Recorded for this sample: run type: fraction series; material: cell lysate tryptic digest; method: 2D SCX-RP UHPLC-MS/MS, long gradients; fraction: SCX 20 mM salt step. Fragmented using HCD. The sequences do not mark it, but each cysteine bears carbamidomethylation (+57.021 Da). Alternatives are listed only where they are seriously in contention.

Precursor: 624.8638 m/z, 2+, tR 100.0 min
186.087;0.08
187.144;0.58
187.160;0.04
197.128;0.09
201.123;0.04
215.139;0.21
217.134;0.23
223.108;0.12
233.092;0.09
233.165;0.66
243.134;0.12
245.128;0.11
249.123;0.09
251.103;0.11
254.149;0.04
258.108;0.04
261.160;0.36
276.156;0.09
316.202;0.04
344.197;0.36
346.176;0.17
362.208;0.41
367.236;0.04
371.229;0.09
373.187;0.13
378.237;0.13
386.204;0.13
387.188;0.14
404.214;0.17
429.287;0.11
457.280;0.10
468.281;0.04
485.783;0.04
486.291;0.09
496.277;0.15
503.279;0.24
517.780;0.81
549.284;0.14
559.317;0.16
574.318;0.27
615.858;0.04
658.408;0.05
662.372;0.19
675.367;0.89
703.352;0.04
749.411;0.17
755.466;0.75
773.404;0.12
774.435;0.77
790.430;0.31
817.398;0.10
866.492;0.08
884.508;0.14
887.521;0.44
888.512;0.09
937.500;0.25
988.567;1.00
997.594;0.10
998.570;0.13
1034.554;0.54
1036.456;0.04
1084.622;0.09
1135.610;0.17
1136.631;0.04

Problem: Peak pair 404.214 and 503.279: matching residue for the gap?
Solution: That is a gap of 99.065, so it matches valine (V) (residue mass 99.068).

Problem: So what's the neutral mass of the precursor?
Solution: (m/z − 1.00728) × 2 = 1247.713 Da.

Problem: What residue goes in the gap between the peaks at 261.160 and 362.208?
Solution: The interval measures 101.048 and matches threonine (T), residue mass 101.048.

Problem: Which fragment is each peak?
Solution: 187.14 is internal-TL-28; 197.13 is internal-TL-18; 201.12 is internal-VT; 215.14 is internal-TL; 233.17 is a2; 249.12 is internal-FT; 258.11 is internal-QE; 261.16 is b2; 276.16 is y2; 344.20 is b3-18; 362.21 is b3; 371.23 is internal-VTAV; 386.20 is y3-18; 387.19 is y3-17; 404.21 is y3; 457.28 is b4-18; 485.78 is y9-18^2+; 503.28 is y4; 559.32 is y10-18^2+; 574.32 is y5; 615.86 is parent-18^2+; 675.37 is y6; 774.44 is y7; 887.52 is y8; 988.57 is y9

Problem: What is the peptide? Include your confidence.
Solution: IFTLVTAVQEK
Conf.: 99%

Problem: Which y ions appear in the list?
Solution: y2, y3, y4, y5, y6, y7, y8 and y9.

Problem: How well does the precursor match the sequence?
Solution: The theoretical m/z is 624.8635, which gives an error of +0.4 ppm.

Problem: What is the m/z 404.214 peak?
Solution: The peak at m/z 404.214 is the ion y3, which here means the last 3 residues (QEK), charge 1+.